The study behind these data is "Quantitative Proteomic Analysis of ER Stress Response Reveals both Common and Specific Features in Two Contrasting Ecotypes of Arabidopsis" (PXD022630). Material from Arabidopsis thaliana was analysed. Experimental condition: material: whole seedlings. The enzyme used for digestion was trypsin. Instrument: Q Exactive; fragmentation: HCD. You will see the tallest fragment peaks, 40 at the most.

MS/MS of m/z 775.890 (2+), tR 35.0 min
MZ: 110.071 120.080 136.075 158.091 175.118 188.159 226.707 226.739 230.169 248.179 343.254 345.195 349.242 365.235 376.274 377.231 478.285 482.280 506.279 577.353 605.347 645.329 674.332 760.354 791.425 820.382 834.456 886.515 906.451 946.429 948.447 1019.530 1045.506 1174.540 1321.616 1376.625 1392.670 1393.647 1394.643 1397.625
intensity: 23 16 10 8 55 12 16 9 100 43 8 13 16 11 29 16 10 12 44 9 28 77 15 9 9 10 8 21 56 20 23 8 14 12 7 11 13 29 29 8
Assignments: 175.118 y1 +R, 645.329 y6, 760.354 y7 +D, 946.429 y8 +W, 1045.506 y9 +V, 1174.540 y10 +E, 506.279 b2 +(+229.16)-FE, 605.347 b3 +V, 791.425 b4 +W, 906.451 b5 +D, 1019.530 b6 +L, 158.091 y1-17, 349.242 a1, 478.285 a2, 577.353 a3, 120.080 Imm-F, 230.169 whole tag
ID: (+229.16)-FEVWDLGGQDR, probability 99%
Modified residues: a TMT 6/10/11-plex tag on the N-terminus
Molecular formula: C67[13C]4H104N17[15N]O21
Monoisotopic mass: 1549.7728 Da
Matched intensity: 57%
Bonds covered: 7 of 10
Neutral mass: 1549.765 Da